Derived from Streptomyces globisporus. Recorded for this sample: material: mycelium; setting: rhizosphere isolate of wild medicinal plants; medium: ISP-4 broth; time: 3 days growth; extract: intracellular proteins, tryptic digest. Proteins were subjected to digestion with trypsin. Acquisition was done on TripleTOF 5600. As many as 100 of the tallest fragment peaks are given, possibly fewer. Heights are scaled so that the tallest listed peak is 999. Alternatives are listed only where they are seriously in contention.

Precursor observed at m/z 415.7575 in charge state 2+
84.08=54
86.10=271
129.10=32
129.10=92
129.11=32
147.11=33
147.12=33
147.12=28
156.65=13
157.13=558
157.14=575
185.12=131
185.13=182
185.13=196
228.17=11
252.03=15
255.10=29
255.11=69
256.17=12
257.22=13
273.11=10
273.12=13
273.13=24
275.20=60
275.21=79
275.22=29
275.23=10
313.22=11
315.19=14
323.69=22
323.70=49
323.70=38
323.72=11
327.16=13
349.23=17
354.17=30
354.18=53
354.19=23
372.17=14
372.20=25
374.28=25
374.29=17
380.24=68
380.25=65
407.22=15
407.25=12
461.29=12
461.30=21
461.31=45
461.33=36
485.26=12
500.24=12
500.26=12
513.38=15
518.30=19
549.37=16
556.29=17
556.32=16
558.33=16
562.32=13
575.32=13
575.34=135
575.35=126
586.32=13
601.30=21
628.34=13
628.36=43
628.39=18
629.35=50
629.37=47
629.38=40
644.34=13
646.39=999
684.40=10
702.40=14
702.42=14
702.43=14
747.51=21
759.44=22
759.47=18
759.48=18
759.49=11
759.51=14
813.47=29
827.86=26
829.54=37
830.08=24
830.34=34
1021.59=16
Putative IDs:
  AIANSVKK | 99%
PTMs: none
Elemental formula: C36H67N11O11
Calculated monoisotopic mass: 829.5022 Da
Mass error: -2.1 ppm
Matched intensity: 51%
Backbone bonds with an ion: 7 of 7
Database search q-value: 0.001
Stretches of unproven order: none
Peaks accounted for:
* 147.12 = y1
* 275.20 = y2
* 374.28 = y3
* 461.31 = y4
* 575.35 = y5
* 646.39 = y6
* 323.70 = y6^2+
* 759.47 = y7
* 380.24 = y7^2+
* 185.13 = b2
* 684.40 = b7
* 558.33 = y5-17
* 629.37 = y6-17
* 315.19 = y6-17^2+
* 157.13 = a2
* 228.17 = a3
* 407.25 = precursor-17^2+
* 255.11 = internal ANS-18
* 273.12 = internal ANS
* 84.08 = K-17 immonium
* 86.10 = L/I immonium